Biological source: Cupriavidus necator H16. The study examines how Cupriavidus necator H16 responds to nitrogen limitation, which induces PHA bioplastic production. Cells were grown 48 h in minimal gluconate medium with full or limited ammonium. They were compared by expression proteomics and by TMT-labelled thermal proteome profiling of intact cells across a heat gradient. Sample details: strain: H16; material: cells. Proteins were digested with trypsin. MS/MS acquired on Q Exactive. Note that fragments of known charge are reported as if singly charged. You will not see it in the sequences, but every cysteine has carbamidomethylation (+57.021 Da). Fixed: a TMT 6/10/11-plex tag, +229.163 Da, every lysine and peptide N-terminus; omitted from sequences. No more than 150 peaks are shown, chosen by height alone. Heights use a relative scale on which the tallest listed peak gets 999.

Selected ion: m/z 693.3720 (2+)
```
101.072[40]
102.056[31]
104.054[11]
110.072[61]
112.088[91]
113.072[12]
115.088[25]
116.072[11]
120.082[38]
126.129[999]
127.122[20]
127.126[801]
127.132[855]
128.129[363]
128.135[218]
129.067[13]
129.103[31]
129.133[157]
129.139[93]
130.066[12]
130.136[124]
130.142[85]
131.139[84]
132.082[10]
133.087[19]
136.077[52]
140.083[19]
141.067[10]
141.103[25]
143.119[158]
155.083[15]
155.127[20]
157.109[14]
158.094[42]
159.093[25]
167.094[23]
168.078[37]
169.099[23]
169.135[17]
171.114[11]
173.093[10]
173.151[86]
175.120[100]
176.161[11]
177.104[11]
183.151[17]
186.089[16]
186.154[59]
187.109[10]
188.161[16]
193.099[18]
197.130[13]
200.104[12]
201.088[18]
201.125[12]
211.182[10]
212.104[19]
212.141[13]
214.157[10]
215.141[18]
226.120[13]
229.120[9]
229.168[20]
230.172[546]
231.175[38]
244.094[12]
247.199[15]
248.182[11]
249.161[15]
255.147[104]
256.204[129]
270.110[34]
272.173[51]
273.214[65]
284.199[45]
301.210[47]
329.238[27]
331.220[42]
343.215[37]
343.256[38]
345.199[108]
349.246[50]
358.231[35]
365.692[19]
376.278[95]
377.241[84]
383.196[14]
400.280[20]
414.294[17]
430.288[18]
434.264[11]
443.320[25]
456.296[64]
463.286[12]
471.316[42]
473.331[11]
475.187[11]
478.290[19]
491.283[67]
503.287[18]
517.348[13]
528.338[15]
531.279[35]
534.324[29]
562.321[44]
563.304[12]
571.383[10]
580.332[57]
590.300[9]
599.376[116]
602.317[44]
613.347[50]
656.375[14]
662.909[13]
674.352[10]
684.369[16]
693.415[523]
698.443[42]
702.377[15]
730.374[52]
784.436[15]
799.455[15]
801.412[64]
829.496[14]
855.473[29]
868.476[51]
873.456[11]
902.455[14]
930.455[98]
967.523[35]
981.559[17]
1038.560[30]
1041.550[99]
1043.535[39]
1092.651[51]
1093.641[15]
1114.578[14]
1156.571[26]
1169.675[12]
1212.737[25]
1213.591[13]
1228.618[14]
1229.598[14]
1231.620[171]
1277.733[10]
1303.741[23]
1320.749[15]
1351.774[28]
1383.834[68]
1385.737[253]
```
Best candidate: DWAQAELAPR (confidence 0.99)
Formula: C59[13C]4H97N16[15N]O18
Monoisotopic mass: 1384.7302 Da
Error: -0.5 ppm
Share of listed intensity explained: 61%
Cleavages seen: 9 of 9
From protein: Isovaleryl-CoA dehydrogenase, mitochondrial (ivd1, Q0KFA2)
Residues: 24-33
Precursor neutral mass: 1384.729 Da
Order taken from the database: none
Ions assigned:
ion	m/z
Imm-Q	101.072
Imm-E	102.056
Imm-R-NH3	112.088
tag reporter	126.129
tag reporter	127.122
tag reporter	127.126
tag reporter	127.132
tag reporter	128.129
tag reporter	128.135
tag reporter	129.133
tag reporter	129.139
tag reporter	130.136
tag reporter	130.142
tag reporter	131.139
y1-H2O	157.109
y1-NH3	158.094
Imm-W	159.093
y1	175.120
tag ion	230.172
tag ion M+1	231.175
y2-NH3	255.147
y2	272.173
y3	343.215
b1	345.199
y4	456.296
a2	503.287
b2	531.279
b3	602.317
y6	656.375
p-H2O++	684.369
a4	702.377
b4	730.374
y7	784.436
b5	801.412
y8	855.473
b6	930.455
y9	1041.550
b7	1043.535
b8	1114.578
p	1385.737